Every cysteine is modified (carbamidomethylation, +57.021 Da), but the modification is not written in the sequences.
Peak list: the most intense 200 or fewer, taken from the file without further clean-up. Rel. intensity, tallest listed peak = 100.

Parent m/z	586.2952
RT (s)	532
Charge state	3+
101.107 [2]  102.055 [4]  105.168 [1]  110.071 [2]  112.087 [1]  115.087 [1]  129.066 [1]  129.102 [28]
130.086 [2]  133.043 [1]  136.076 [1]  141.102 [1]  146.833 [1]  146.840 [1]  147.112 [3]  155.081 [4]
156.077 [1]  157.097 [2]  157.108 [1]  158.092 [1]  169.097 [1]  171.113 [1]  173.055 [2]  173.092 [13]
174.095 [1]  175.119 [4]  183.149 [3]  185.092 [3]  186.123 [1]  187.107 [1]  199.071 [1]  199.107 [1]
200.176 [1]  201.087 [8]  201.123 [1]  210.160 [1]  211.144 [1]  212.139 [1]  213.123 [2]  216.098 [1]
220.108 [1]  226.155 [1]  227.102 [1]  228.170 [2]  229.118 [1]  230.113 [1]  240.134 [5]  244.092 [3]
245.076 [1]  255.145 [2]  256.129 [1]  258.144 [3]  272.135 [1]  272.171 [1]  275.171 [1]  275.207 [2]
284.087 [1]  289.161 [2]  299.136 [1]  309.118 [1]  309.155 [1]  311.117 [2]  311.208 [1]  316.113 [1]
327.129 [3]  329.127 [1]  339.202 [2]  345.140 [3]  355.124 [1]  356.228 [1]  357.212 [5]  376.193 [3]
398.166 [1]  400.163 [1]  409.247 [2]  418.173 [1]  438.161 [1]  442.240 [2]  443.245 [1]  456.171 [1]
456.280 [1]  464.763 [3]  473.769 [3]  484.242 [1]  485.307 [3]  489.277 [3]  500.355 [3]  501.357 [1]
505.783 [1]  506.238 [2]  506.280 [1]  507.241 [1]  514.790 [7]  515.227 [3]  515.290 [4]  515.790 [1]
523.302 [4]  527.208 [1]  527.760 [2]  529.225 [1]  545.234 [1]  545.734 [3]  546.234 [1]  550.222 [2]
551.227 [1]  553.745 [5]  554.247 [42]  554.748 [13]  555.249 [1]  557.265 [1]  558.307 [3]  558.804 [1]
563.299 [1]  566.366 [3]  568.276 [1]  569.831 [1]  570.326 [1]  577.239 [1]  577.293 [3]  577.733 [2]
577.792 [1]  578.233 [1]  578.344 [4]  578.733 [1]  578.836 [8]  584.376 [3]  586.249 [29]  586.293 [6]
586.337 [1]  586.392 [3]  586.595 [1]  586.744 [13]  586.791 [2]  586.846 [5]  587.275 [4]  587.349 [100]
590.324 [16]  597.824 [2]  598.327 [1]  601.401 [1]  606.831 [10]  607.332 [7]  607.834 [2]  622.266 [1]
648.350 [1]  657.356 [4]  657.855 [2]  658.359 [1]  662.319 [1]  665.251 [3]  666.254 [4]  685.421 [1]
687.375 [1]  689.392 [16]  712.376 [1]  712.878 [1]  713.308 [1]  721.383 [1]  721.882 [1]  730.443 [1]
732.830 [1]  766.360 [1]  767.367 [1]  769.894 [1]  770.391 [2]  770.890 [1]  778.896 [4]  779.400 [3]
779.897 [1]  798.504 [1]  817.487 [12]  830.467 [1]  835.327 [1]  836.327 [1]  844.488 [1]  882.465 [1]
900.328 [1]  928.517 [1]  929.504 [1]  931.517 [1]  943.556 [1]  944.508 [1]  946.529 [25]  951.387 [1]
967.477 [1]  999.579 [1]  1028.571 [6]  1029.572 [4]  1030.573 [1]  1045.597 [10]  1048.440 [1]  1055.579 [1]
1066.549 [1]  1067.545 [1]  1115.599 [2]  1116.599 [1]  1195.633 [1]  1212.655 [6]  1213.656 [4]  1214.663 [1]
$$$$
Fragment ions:
* 101.107 = imm. K
* 102.055 = imm. E
* 129.102 = y1-H2O
* 130.086 = y1-NH3
* 147.112 = y1
* 173.092 = a2
* 174.095 = a2 iso1
* 201.087 = b2
* 230.113 = internal GAT
* 244.092 = internal DGA
* 275.207 = y2
* 299.136 = internal PSN
* 316.113 = b3
* 327.129 = internal NET-H2O
* 345.140 = internal NET
* 355.124 = b4-H2O
* 357.212 = y6-NH3++
* 500.355 = y4
* 501.357 = y4 iso1
* 505.783 = y9-H2O++
* 506.280 = y9-H2O++ iso1
* 514.790 = y9++
* 515.290 = y9++ iso1
* 515.790 = y9++ iso2
* 527.208 = b6-H2O
* 529.225 = internal PSNET
* 558.307 = y10++
* 558.804 = y10++ iso1
* 584.376 = y5-NH3
* 586.293 = prec+++
* 597.824 = y11-H2O++
* 598.327 = y11-H2O++ iso1
* 601.401 = y5
* 606.831 = y11++
* 607.332 = y11++ iso1
* 607.834 = y11++ iso2
* 648.350 = y12-H2O++
* 657.356 = y12++
* 657.855 = y12++ iso1
* 658.359 = y12++ iso2
* 712.376 = y14-H2O++
* 712.878 = y14-H2O++ iso1
* 721.383 = y14++
* 721.882 = y14++ iso1
* 730.443 = y6
* 732.830 = b15-H2O++
* 769.894 = y15-H2O++
* 770.391 = y15-NH3++
* 770.890 = y15-NH3++ iso1
* 778.896 = y15++
* 779.400 = y15++ iso1
* 779.897 = y15++ iso2
* 844.488 = y7
* 931.517 = y8
* 1028.571 = y9
* 1029.572 = y9 iso1
* 1030.573 = y9 iso2
* 1115.599 = y10
* 1116.599 = y10 iso1
* 1195.633 = y11-NH3
* 1212.655 = y11
* 1213.656 = y11 iso1
* 1214.663 = y11 iso2
Candidate sequences:
- AEDGATPSPSNETPKKK - 0.99
Modifications: none
Precursor mass error: -0.1 ppm
Matched intensity: 28%
Bonds covered: 13 of 16
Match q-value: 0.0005
Protein: Myristoylated alanine-rich C-kinase substrate (MARCKS, P29966)
Observed mass: 1755.864 Da
Order not shown by the fragments: A1-E2, G4-A5, P14-K15

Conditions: Origin (species): Homo sapiens. Digested with trypsin. How were the spectra acquired? On Q Exactive, using HCD.